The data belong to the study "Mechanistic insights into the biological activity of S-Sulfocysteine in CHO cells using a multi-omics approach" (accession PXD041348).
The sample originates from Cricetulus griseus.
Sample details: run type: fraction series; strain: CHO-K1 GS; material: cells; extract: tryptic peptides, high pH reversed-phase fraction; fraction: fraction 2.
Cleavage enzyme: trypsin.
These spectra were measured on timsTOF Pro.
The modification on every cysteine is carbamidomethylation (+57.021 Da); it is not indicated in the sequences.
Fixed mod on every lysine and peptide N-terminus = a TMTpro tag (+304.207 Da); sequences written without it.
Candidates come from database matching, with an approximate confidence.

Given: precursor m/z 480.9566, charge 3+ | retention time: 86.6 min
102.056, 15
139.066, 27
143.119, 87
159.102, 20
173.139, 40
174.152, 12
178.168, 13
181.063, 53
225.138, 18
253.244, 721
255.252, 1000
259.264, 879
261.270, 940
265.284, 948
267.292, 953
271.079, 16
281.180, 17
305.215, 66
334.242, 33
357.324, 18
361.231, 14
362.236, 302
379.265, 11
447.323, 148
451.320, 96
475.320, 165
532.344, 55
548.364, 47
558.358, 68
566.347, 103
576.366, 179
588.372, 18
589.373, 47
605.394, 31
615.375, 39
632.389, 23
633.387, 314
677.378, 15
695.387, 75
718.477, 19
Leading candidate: GITGIEDK 0.99
Mods: only the fixed ones; Theoretical neutral mass: 1439.8481 Da; Share of listed intensity explained: 22%; Protein: Transketolase (Tkt, G3GUU5); Residues: 247-254; Organism: Cricetulus griseus; Residues the ladder does not order: none
Assigned peaks: 102.056 immonium E, 305.215 intact tag, 334.242 a1+, 362.236 b1+, 447.323 a2+, 451.320 y1+, 475.320 b2+, 558.358 b3-H2O+, 566.347 y2+, 576.366 b3+, 605.394 a4+, 615.375 b4-H2O+, 633.387 b4+, 677.378 y3-H2O+, 695.387 y3+